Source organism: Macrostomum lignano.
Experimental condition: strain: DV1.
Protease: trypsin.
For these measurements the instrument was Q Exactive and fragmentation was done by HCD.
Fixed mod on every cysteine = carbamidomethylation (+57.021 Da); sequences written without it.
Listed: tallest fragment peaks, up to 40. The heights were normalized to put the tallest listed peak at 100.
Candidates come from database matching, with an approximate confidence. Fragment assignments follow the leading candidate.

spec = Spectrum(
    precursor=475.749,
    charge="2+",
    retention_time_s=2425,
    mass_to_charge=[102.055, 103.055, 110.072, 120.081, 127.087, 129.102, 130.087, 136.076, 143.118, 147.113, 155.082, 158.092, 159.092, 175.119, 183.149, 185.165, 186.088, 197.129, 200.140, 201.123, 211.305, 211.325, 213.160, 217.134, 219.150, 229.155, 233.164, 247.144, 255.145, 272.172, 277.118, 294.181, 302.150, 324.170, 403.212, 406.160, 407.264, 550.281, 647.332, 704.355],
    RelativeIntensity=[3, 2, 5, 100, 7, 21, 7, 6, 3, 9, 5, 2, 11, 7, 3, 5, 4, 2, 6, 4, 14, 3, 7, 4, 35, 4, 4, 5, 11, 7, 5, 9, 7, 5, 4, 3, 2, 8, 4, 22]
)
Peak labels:
175.12,y1
272.17,y2
403.21,y3
550.28,y4
647.33,y5
324.17,y5 2+
704.36,y6
247.14,b2
158.09,y1-NH3
255.15,y2-NH3
219.15,a2
127.09,GP-CO internal
155.08,GP internal
302.15,GPF internal
120.08,imm(F)
Top candidate: FVGPFMPR
Confidence: very high, 99%
Not ruled out: none
Monoisotopic mass: 949.4844 Da; Matched intensity: 61%; Bonds covered: 6 of 7; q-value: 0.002; Neutral mass: 949.483 Da; Termini: one end was not made by the enzyme